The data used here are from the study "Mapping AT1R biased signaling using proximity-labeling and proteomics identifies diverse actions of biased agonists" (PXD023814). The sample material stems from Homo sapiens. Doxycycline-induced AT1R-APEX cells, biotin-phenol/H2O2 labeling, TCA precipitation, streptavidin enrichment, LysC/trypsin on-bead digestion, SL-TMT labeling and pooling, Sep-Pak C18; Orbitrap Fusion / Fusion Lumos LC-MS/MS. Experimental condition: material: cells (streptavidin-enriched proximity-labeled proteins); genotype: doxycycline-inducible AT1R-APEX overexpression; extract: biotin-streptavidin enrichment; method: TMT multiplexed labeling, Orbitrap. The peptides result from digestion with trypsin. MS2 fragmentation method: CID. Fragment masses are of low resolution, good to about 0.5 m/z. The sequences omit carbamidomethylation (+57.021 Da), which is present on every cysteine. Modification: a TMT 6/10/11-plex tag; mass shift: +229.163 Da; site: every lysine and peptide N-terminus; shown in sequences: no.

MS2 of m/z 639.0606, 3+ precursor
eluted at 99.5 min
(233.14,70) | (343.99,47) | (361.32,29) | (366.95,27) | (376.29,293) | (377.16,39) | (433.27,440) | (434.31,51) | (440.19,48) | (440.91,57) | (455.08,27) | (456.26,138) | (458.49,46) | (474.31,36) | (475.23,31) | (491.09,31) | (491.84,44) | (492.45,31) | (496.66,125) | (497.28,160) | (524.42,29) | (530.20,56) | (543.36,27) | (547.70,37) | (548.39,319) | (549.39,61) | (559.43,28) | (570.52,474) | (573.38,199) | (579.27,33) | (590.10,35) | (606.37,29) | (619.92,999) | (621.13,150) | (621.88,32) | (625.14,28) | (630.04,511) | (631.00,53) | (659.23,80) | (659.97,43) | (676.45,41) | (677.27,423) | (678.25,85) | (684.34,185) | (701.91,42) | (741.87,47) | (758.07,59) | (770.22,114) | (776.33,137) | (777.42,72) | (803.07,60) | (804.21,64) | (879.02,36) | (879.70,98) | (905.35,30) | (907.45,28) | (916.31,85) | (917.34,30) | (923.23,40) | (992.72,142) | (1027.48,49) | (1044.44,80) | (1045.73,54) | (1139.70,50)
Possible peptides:
1. LIPLNVLFVEDGK [0.99]
Chemical formula: C85[13C]8H153N17[15N]2O23
Calculated mass: 1914.1596 Da
Precursor mass error: +0.2 ppm
Cleavages seen: 8 of 12
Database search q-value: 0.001
From protein: AP-2 complex subunit beta (AP2B1, P63010)
Organism: Homo sapiens
Neutral mass: 1914.160 Da
Termini: one end was not made by the enzyme
Residues the ladder does not order: L1-I2, P3-V6
Fragment assignments: y1 at 376.29, y2 at 433.27, y3 at 548.39, y4 at 677.27, y5 at 776.33, b2 at 456.26, b6 at 879.70, b7 at 992.72, b7 2+ at 497.28, b8 at 1139.70, b8 2+ at 570.52, b9 2+ at 619.92, b10 2+ at 684.34, b12 2+ at 770.22, y4-H2O at 659.23, y1 13C at 377.16, y2 13C at 434.31, y3 13C at 549.39, y4 13C at 678.25, y5 13C at 777.42